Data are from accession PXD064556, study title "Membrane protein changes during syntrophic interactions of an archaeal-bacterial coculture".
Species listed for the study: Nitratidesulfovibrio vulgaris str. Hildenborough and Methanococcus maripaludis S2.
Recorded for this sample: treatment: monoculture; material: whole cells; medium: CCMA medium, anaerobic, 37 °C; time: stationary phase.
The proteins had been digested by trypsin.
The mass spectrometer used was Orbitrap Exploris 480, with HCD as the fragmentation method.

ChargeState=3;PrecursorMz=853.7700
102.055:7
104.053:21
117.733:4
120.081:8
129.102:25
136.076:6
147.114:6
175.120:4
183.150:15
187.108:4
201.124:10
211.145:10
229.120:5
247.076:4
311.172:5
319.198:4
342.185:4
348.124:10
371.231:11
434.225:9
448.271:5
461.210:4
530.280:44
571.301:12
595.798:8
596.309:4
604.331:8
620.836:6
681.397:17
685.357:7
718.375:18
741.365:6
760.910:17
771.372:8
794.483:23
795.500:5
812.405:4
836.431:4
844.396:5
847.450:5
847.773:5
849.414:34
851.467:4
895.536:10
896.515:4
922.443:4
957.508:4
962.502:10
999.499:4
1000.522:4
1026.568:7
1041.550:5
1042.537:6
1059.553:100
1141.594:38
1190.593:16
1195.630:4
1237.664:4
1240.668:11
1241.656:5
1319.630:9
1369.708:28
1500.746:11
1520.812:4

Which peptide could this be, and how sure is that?
KLEPNVITMDVEMPIMNGIDATK (prob. 99%)

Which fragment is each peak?
147.114 y1
319.198 y3
434.225 y4
604.331 y6
718.375 y7
849.414 y8
962.502 y9
1059.553 y10
530.280 y10++
1190.593 y11
595.798 y11++
1319.630 y12
371.231 b3
681.397 b6
794.483 b7
895.536 b8
448.271 b8++
1026.568 b9
1141.594 b10
571.301 b10++
1240.668 b11
620.836 b11++
1369.708 b12
685.357 b12++
1500.746 b13
129.102 y1-H2O
1041.550 y10-H2O
1042.537 y10-NH3
847.773 precursor-H2O+++
183.150 int PI-CO
201.124 int VE-CO
211.145 int PI
229.120 int VE
247.076 int MD
311.172 int PNV
342.185 int MPI
348.124 int TMD
461.210 int ITMD
102.055 imm E
104.053 imm M

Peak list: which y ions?
y1, y3, y4, y6, y7, y8, y9, y10, y11 and y12.

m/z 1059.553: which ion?
The signal at m/z 1059.553 corresponds to y10, namely the last 10 residues (PIMNGIDATK), charge 1+.

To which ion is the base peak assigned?
m/z: 1059.553 | Ion: y10 | Description: the last 10 residues (PIMNGIDATK), charge 1+